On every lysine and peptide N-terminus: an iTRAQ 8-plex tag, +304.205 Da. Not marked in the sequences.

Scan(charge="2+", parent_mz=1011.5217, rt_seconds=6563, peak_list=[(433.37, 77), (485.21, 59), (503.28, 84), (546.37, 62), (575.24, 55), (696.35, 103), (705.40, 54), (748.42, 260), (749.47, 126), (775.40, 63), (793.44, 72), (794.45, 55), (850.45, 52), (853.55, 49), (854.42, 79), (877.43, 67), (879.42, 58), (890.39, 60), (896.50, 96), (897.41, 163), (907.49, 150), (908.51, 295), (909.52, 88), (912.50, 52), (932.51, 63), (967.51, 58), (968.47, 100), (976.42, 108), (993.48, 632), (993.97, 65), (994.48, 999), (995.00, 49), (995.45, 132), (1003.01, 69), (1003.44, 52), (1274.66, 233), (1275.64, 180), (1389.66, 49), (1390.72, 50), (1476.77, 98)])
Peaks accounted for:
y4: 503.28
y6 +SD: 705.40
y11: 1274.66
y12 +N(deam): 1389.66
y13 +S: 1476.77
b1 +Q: 433.37
b2 +I: 546.37
b4 +SN(deam): 748.42
y4-H2O: 485.21
b4 isotope: 749.47
y11 isotope: 1275.64
y12 isotope: 1390.72
Peptide: QISN(deam)LQQSISDAEQR
How sure: very likely
Lower-ranked matches: none
Modifications: deamidation on N4
Share of listed intensity explained: 26%
Bond coverage: 6 of 14
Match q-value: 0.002
Precursor neutral mass: 2021.029 Da
Order not shown by the fragments: L5-I9, S10-D11, A12-R15

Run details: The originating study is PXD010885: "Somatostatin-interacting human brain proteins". Sampled organism(s): Homo sapiens. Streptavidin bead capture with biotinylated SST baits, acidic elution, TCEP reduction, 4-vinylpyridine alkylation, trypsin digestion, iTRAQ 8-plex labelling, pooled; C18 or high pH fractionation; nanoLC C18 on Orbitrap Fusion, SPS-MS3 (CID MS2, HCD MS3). Sample conditions: material: brain frontal lobe extract; clinical group: non-dementia postmortem; extract: streptavidin affinity capture eluate with biotinylated somatostatin peptide baits; mixed baits: SST28, SST14, SST14Δ7–10 control. Proteins were digested with trypsin. Instrument used: Orbitrap Fusion ETD. Fragmentation used: CID. MS2 resolution: low (0.5 m/z tolerance).